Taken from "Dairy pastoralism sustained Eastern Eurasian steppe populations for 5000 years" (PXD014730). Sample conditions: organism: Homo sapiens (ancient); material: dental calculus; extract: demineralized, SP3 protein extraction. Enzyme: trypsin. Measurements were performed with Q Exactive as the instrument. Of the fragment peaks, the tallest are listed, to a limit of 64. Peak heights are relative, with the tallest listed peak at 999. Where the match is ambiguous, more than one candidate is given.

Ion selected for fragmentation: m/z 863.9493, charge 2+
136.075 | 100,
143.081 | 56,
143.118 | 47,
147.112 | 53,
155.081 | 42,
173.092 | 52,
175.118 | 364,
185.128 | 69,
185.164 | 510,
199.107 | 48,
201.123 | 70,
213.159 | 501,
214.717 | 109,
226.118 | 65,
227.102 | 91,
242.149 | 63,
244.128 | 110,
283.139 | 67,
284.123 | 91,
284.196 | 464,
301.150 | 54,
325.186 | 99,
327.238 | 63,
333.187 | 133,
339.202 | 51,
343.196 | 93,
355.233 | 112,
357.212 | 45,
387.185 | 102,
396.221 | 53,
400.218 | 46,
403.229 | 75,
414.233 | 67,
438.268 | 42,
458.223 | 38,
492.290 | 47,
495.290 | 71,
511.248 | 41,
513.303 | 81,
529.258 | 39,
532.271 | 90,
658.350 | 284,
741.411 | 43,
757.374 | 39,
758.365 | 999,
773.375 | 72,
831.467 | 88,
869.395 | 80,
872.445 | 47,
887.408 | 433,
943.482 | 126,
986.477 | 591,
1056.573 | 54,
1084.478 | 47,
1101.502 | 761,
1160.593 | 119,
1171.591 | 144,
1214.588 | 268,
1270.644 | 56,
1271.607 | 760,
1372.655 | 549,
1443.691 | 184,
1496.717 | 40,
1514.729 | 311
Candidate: VIAATGLDVEPEELDR, 0.99
Chemical formula: C74H123N19O28
Precursor mass error: +3.2 ppm
Explained intensity: 79%
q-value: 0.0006
Neutral mass: 1725.884 Da
Fragment ions:
ion	m/z
y1 +R	175.118
y3 +LD	403.229
y4 +E	532.271
y6 +PE	758.365
y7 +E	887.408
y8 +V	986.477
y9 +D	1101.502
y10 +L	1214.588
y11 +G	1271.607
y12 +T	1372.655
y13 +A	1443.691
y14 +A	1514.729
b2 +VI	213.159
b3 +A	284.196
b4 +A	355.233
b6 +TG	513.303
b8 +LD	741.411
y7-H2O	869.395
y9-NH3	1084.478
y14-H2O	1496.717
b5-H2O	438.268
b6-H2O	495.290
a2	185.164
a4	327.238
internal AA	143.081
internal AT-H2O	155.081
internal AT	173.092
internal IA	185.128
internal EP-CO	199.107
internal AAT-H2O	226.118
internal EP	227.102
internal AAT	244.128
internal AATG	301.150
internal ATGL	343.196
internal IAAT	357.212
internal TGLD	387.185